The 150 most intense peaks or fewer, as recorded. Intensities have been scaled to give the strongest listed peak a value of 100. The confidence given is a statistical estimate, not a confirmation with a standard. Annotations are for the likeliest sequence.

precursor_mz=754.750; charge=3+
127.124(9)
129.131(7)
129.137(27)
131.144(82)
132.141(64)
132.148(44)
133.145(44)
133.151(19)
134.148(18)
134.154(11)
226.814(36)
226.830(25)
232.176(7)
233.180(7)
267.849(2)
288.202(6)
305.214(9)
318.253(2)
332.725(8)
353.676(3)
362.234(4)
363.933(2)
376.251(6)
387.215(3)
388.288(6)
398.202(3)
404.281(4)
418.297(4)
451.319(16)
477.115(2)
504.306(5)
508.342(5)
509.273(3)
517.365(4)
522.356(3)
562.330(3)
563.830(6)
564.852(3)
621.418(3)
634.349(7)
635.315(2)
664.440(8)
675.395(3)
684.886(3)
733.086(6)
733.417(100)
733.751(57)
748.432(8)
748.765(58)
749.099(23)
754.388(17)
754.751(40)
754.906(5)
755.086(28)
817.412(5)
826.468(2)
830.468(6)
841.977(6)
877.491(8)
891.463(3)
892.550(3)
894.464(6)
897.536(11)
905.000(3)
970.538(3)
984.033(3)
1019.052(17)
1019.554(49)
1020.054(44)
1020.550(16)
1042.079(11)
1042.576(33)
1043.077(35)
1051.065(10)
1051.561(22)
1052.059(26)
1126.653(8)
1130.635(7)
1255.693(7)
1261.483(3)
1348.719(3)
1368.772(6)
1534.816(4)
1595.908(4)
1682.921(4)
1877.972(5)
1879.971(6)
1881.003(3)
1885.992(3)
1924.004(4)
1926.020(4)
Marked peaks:
m/z 664.440: y3
m/z 332.725: y3++
m/z 892.550: y5
m/z 1126.653: y7
m/z 563.830: y7++
m/z 1255.693: y8
m/z 1368.772: y9
m/z 684.886: y9++
m/z 1595.908: y12
m/z 1682.921: y13
m/z 841.977: y13++
m/z 877.491: y14++
m/z 362.234: b1
m/z 509.273: b2
m/z 894.464: b7
m/z 830.468: b7-CH4SO
m/z 733.417: prec-CH4SO+++
m/z 754.751: prec+++
m/z 305.214: whole tag
m/z 127.124: tag reporter
m/z 129.131: tag reporter
m/z 129.137: tag reporter
m/z 131.144: tag reporter
m/z 132.141: tag reporter
m/z 132.148: tag reporter
m/z 133.145: tag reporter
m/z 133.151: tag reporter
m/z 134.148: tag reporter
m/z 134.154: tag reporter
m/z 733.751: prec-CH4SO+++ M+1
m/z 755.086: prec+++ M+1
ID: (tmtpro)-GM(ox)ASGAVIESFLDK(tmtpro)GR
Conf.: 90%
Close rivals: none found
Formula: C86[13C]14H166N22[15N]4O30S; Monoisotopic mass: 2261.2335 Da; Share of listed intensity explained: 51%; Bond coverage: 9 of 15; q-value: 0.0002; Neutral mass: 2261.228 Da

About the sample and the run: The digest was prepared with trypsin. Spectra from Orbitrap Fusion Lumos.